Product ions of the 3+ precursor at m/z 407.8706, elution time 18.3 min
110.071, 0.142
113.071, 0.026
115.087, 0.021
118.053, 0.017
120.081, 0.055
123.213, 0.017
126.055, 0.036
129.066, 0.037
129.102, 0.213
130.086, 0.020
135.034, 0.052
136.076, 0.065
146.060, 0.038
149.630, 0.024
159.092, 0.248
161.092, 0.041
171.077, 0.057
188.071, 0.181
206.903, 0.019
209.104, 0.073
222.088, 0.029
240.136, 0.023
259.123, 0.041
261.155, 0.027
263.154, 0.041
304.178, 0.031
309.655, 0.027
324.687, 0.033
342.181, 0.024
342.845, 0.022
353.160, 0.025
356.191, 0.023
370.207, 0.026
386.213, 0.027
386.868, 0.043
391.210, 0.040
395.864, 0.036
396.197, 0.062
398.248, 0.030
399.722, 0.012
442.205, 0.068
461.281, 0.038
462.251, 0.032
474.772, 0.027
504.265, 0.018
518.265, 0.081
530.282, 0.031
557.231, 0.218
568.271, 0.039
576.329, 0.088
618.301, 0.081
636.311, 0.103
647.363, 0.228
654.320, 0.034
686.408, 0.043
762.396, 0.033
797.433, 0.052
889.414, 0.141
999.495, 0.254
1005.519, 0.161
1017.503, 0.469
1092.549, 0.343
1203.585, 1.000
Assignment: ESSRDASRKW (99%)
Cleavages seen: 7 of 9; Protein: Phosphatidylinositol 3,4,5-trisphosphate-dependent Rac exchanger 1 protein (PREX1, Q8TCU6); Taxon: Homo sapiens; Order not shown by the fragments: S3-R4, S7-R8
Fragment annotation: 576.329 is y4+, 647.363 is y5+, 762.396 is y6+, 1005.519 is y8+, 1092.549 is y9+, 889.414 is b8+, 1017.503 is b9+, 442.205 is b4-H2O+, 557.231 is b5-H2O+, 999.495 is b9-H2O+, 159.092 is imm(W)

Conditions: The biological source of the sample is Homo sapiens. Sample details: material: primary tumor tissue (colon); clinical group: colorectal adenocarcinoma; extract: HLA class I peptides (W6/32 immunoprecipitation). Proteolytic digestion was not part of the sample preparation. Run on Orbitrap Ascend.